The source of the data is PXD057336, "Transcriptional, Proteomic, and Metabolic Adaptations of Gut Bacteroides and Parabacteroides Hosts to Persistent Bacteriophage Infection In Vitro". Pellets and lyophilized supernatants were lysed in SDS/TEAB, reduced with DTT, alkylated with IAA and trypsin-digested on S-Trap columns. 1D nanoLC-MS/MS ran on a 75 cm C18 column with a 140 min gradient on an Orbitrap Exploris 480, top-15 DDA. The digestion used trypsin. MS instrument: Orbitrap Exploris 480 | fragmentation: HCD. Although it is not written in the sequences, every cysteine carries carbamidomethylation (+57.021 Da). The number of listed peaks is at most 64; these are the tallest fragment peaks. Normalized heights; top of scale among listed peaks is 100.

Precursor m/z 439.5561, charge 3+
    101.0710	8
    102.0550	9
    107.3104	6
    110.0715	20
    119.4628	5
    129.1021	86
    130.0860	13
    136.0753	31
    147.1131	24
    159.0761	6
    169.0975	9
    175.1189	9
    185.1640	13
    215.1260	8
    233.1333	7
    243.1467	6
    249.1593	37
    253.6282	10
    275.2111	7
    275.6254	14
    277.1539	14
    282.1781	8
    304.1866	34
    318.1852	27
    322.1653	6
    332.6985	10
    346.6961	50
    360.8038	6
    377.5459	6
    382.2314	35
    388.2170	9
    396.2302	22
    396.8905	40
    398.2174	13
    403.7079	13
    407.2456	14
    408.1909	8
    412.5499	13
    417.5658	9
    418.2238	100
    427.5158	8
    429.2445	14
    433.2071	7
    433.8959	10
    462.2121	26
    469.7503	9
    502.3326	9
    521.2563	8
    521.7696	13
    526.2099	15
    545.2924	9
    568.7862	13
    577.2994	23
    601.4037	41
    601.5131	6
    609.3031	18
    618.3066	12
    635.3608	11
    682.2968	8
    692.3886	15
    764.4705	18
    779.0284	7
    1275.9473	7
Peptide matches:
- VLREHGVM(ox)M(ox)GR | 0.99
Elemental formula: C53H93N19O16S2 | Backbone bonds with an ion: 6 of 10 | Protein's organism: Bacteroides intestinalis | Residues the ladder does not order: L2-H5, M9-G10
Marked peaks:
    101.0710	8 (unassigned)
    102.0550	9 (imm. E)
    107.3104	6 (unassigned)
    110.0715	20 (imm. H)
    119.4628	5 (unassigned)
    129.1021	86 (unassigned)
    130.0860	13 (unassigned)
    136.0753	31 (unassigned)
    147.1131	24 (unassigned)
    159.0761	6 (unassigned)
    169.0975	9 (unassigned)
    175.1189	9 (y1)
    185.1640	13 (a2)
    215.1260	8 (unassigned)
    233.1333	7 (unassigned)
    243.1467	6 (unassigned)
    249.1593	37 (unassigned)
    253.6282	10 (unassigned)
    275.2111	7 (unassigned)
    275.6254	14 (unassigned)
    277.1539	14 (unassigned)
    282.1781	8 (unassigned)
    304.1866	34 (unassigned)
    318.1852	27 (b5²⁺)
    322.1653	6 (unassigned)
    332.6985	10 (unassigned)
    346.6961	50 (b6²⁺)
    360.8038	6 (unassigned)
    377.5459	6 (unassigned)
    382.2314	35 (unassigned)
    388.2170	9 (unassigned)
    396.2302	22 (b7²⁺)
    396.8905	40 (unassigned)
    398.2174	13 (unassigned)
    403.7079	13 (unassigned)
    407.2456	14 (unassigned)
    408.1909	8 (unassigned)
    412.5499	13 (unassigned)
    417.5658	9 (unassigned)
    418.2238	100 (parent-CH4SO³⁺)
    427.5158	8 (unassigned)
    429.2445	14 (unassigned)
    433.2071	7 (unassigned)
    433.8959	10 (unassigned)
    462.2121	26 (y4-CH4SO)
    469.7503	9 (b8²⁺)
    502.3326	9 (unassigned)
    521.2563	8 (unassigned)
    521.7696	13 (unassigned)
    526.2099	15 (y4)
    545.2924	9 (unassigned)
    568.7862	13 (unassigned)
    577.2994	23 (y10-CH4SO²⁺)
    601.4037	41 (unassigned)
    601.5131	6 (unassigned)
    609.3031	18 (y10²⁺)
    618.3066	12 (y6-CH4SO)
    635.3608	11 (b5)
    682.2968	8 (y6)
    692.3886	15 (b6)
    764.4705	18 (unassigned)
    779.0284	7 (unassigned)
    1275.9473	7 (unassigned)